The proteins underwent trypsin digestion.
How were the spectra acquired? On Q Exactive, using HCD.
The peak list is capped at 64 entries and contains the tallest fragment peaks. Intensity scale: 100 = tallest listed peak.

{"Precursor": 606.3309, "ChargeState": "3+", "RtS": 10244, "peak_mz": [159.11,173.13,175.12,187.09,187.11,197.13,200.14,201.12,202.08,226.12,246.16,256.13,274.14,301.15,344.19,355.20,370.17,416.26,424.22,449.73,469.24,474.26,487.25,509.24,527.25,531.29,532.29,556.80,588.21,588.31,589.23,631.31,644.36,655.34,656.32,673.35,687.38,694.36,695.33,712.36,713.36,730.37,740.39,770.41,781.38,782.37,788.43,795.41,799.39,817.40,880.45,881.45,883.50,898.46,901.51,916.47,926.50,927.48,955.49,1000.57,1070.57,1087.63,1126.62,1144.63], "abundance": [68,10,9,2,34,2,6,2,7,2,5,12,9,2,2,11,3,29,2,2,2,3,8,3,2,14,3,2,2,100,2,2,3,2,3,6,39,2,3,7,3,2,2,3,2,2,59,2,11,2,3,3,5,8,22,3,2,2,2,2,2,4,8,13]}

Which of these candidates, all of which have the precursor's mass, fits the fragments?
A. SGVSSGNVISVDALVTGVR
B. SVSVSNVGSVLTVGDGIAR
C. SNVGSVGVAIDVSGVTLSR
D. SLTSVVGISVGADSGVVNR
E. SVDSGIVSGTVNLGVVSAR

Choose B, SVSVSNVGSVLTVGDGIAR. Matched b and y ions by option: 1 for A, 17 for B, 3 for C, 6 for D and 3 for E.

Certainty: 0.98
What each peak is: 159.11 a2, 173.13 TV-28 internal, 175.12 y1, 187.11 b2, 201.12 TV internal, 202.08 SN internal, 246.16 y2, 256.13 b3-18, 274.14 b3, 301.15 VSN internal, 344.19 y7(2+), 355.20 b4-18, 416.26 y4, 531.29 y5, 588.31 y6, 655.34 b7-18, 656.32 b7-17, 673.35 b7, 687.38 y7, 712.36 b8-18, 730.37 b8, 788.43 y8, 799.39 b9-18, 817.40 b9, 883.50 y9-18, 898.46 b10-18, 901.51 y9, 916.47 b10, 1000.57 y10, 1126.62 y12-18, 1144.63 y12